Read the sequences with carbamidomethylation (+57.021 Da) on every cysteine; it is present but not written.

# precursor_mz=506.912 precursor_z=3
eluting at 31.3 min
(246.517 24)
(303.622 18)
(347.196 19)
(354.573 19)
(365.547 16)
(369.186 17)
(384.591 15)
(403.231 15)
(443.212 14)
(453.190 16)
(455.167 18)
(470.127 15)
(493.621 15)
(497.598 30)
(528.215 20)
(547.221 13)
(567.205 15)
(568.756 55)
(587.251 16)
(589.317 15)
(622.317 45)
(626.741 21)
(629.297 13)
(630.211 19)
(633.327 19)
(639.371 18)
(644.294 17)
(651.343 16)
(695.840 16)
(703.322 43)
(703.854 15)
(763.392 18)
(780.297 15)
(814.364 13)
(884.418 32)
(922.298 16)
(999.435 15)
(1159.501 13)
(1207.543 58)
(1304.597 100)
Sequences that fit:
1. ITPAHDFN(+0.98)DFGVGK	confident
Modified residues: deamidation on N8; Elemental formula: C69H99N17O22; Monoisotopic mass: 1517.7151 Da; Matched intensity: 42%; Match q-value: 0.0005; From protein: Valine--tRNA ligase (valS, Q9A8N3); Protein positions: 293-306; Residues the ladder does not order: F7-N8, D9-F10, G11-K14
Fragment matches:
(246.517 24) ?
(303.622 18) ?
(347.196 19) ?
(354.573 19) ?
(365.547 16) ?
(369.186 17) ?
(384.591 15) ?
(403.231 15) ?
(443.212 14) ?
(453.190 16) ?
(455.167 18) ?
(470.127 15) ?
(493.621 15) ?
(497.598 30) ?
(528.215 20) ?
(547.221 13) ?
(567.205 15) ?
(568.756 55) y10(2+)
(587.251 16) ?
(589.317 15) ?
(622.317 45) y6
(626.741 21) ?
(629.297 13) ?
(630.211 19) ?
(633.327 19) ?
(639.371 18) ?
(644.294 17) y12-NH3(2+)
(651.343 16) ?
(695.840 16) ?
(703.322 43) y13(2+)
(703.854 15) ?
(763.392 18) ?
(780.297 15) ?
(814.364 13) ?
(884.418 32) y8
(922.298 16) ?
(999.435 15) y9
(1159.501 13) b10
(1207.543 58) y11
(1304.597 100) y12

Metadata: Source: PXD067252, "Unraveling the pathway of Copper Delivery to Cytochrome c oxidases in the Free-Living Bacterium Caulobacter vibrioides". The sample is from Caulobacter vibrioides NA1000. Conditions of this sample: strain: NA1000; material: whole cells. Proteins were subjected to digestion with trypsin. MS instrument: timsTOF Pro.